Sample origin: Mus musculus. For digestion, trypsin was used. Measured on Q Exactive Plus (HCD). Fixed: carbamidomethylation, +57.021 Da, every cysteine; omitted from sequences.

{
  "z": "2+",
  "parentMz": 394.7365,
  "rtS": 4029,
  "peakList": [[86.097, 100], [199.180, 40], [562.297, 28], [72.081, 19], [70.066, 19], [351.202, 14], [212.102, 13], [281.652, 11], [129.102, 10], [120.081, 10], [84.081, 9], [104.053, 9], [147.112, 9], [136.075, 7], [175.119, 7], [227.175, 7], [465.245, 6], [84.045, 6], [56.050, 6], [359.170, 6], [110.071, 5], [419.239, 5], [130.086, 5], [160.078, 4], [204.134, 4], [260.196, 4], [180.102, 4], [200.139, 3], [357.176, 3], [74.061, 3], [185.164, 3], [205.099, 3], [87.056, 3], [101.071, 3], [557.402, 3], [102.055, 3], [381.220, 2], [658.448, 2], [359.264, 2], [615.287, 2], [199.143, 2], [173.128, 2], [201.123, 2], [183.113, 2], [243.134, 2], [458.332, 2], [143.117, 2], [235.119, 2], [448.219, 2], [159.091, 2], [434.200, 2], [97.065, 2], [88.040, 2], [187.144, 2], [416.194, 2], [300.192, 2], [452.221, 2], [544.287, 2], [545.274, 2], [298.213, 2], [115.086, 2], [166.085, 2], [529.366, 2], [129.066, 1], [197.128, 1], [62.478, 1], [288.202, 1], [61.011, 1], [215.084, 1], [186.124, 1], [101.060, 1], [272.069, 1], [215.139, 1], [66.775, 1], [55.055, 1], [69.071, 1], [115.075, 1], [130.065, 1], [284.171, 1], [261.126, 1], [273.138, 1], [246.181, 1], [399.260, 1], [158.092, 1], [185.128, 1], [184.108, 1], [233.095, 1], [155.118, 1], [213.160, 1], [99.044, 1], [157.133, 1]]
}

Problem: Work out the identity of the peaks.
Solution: imm(P) 70.07 | imm(K-NH3) 84.08 | imm(L/I) 86.10 | imm(N) 87.06 | imm(F) 120.08 | y1-H2O 129.10 | y1-NH3 130.09 | y1 147.11 | internal-PN-CO 184.11 | y2-H2O 186.12 | a2 199.18 | y2 204.13 | internal-PN 212.10 | b2 227.18 | y5-NH3^2 273.14 | y5^2 281.65 | y3 351.20 | internal-PNF 359.17 | internal-PNFG 416.19 | y4-NH3 448.22 | y4 465.25 | y5-NH3 545.27 | y5 562.30

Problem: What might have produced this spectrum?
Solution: LLPNFGK
Conf.: firm
Other possibilities: none found
Likely also present: MTVVVLK/2 at m/z 395.25, with b2 233.10 | y2 260.20 | y3 359.26 | y4 458.33 | y5 557.40 | y6 658.45